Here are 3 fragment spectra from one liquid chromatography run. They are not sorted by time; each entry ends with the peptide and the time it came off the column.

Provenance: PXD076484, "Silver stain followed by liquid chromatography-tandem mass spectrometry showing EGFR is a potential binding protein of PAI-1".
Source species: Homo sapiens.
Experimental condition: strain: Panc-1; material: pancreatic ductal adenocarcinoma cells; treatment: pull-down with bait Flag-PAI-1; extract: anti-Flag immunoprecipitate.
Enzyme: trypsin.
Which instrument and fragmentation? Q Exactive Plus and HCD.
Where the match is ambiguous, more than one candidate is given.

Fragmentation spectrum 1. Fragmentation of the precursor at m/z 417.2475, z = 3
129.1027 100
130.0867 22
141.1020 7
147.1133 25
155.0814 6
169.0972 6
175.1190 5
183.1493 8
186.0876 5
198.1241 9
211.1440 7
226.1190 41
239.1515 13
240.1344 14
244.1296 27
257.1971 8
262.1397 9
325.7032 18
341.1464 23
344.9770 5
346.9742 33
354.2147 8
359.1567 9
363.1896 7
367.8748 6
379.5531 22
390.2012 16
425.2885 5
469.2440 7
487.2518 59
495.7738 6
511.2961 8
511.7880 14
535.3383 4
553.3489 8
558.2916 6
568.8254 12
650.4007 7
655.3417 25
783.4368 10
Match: LPQKKPAPGADK
How sure: firm
Also possible: none in contention
Fragment assignments: 147.11 [y1] | 262.14 [y2] | 390.20 [y4] | 487.25 [y5] | 244.13 [y5²⁺] | 558.29 [y6] | 655.34 [y7] | 783.44 [y8] | 568.83 [y11²⁺] | 379.55 [y11³⁺] | 211.14 [b2] | 129.10 [y1-H2O] | 130.09 [y1-NH3] | 469.24 [y5-H2O] | 511.30 [y10-H2O²⁺] | 511.79 [y10-NH3²⁺] | 183.15 [a2] | 141.10 [internal PA-CO] | 155.08 [internal PG] | 169.10 [internal PA] | 198.12 [internal PQ-CO] | 226.12 [internal PQ] | 257.20 [internal KK] | 341.15 [internal PGAD] | 354.21 [internal PQK] | 425.29 [internal KKPA] | 650.40 [internal PQKKPA]
Eluted at 5.4 min

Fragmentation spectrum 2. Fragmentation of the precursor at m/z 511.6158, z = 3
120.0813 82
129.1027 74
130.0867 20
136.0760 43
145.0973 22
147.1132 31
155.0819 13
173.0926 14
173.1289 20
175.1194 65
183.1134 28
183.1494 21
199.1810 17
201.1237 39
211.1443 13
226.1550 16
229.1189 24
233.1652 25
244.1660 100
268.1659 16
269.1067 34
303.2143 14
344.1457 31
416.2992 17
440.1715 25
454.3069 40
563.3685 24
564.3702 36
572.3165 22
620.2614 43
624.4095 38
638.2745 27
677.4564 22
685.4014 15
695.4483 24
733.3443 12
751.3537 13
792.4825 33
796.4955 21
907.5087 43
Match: MHGGGPTVTAGLPLPK
How sure: firm
Also possible: none in contention
Fragment assignments: 147.11 [y1] | 244.17 [y2] | 454.31 [y4] | 624.41 [y6] | 695.45 [y7] | 796.50 [y8] | 269.11 [b2] | 440.17 [b5] | 638.27 [b7] | 129.10 [y1-H2O] | 130.09 [y1-NH3] | 226.16 [y2-H2O] | 620.26 [b7-H2O] | 268.17 [internal GLP]
Eluted at 17.0 min

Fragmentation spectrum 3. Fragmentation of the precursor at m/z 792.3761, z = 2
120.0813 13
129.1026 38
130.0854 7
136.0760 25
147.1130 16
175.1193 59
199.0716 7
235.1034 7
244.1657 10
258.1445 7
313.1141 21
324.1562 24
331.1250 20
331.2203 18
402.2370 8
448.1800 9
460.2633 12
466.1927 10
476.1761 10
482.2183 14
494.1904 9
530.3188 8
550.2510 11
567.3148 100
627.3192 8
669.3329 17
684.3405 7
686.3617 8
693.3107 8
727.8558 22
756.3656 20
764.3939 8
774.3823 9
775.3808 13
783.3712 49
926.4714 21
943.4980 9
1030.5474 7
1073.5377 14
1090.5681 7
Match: ESNYFGLSPEERR
How sure: firm
Also possible: none in contention
Fragment assignments: 175.12 [y1] | 331.22 [y2] | 460.26 [y3] | 686.36 [y5] | 943.50 [y8] | 1090.57 [y9] | 627.32 [y10²⁺] | 684.34 [y11²⁺] | 727.86 [y12²⁺] | 331.13 [b3] | 494.19 [b4] | 669.33 [y5-NH3] | 756.37 [y6-NH3] | 926.47 [y8-NH3] | 1073.54 [y9-NH3] | 199.07 [b2-H2O] | 313.11 [b3-H2O] | 476.18 [b4-H2O] | 466.19 [a4] | 783.37 [precursor-H2O²⁺] | 258.14 [internal GLS] | 120.08 [Imm-F] | 136.08 [Imm-Y]
Eluted at 17.0 min